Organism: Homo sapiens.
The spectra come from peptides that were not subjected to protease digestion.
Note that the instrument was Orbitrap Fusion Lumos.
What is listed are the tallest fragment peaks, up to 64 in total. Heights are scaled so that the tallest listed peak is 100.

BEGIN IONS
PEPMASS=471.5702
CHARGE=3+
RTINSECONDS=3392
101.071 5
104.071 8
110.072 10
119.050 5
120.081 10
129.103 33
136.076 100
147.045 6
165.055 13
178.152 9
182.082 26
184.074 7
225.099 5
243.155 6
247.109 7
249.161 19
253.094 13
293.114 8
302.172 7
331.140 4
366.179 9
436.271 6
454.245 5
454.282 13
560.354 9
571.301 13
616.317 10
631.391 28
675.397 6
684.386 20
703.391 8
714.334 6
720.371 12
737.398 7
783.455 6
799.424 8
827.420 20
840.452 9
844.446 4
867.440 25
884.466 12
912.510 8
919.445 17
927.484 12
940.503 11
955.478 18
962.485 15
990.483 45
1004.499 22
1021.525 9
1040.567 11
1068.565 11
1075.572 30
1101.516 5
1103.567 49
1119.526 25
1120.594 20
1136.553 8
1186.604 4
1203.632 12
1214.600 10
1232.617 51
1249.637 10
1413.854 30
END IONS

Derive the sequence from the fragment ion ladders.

The precursor appears at m/z 471.5702 with charge 3+; its neutral mass is 1411.689 Da.

y fragments, read from the C-terminus, starting with one water and one proton (19.018):
y1 182.082: +163.064 = Y
y? 737.398: +555.316 = residues left unassigned
y? 884.466: +147.068 = F
y? 1021.525: +137.059 = H
y? 1136.553: +115.028 = D
y? 1249.637: +113.084 = L/I
Mass difference, last y ion to MH+: 163.06 = Y

b-ion ladder, read starting at the N-terminus, from a single proton (1.007):
b? 919.445: +918.438 = residues left unassigned
b? 990.483: +71.038 = A
b? 1103.567: +113.084 = L/I
From the last b ion up to MH+ less water: 291.12 = a gap consistent with Q + Y

Given the precursor mass, the b ion at 919.445 and the y ion at 737.398 break bonds that are 243.14 apart: a gap consistent with D + K, or R + S
Given the precursor mass, the b ion at 1103.567 and the y ion at 182.082 break bonds that are 128.05 apart: Q

Sequence with mass gaps: YLDHF[243.14]ALQY. Any L could be I.

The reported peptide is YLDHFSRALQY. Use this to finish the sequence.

- SR: calculated 243.133, observed 243.14
The peptide's calculated mass is 1411.688 Da.

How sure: almost certain
Assigned peaks: 182.08 y1 | 737.40 y6 | 884.47 y7 | 1021.53 y8 | 1136.55 y9 | 1249.64 y10 | 919.45 b7 | 990.48 b8 | 1103.57 b9 | 616.32 b10^2 | 293.11 y2-NH3 | 720.37 y6-NH3 | 867.44 y7-NH3 | 1004.50 y8-NH3 | 1119.53 y9-NH3 | 1232.62 y10-NH3 | 1214.60 b10-NH3 | 249.16 a2 | 962.49 a8 | 1075.57 a9 | 225.10 DH-CO internal | 253.09 DH internal | 366.18 LDH internal | 101.07 Imm-Q | 110.07 Imm-H | 120.08 Imm-F | 136.08 Imm-Y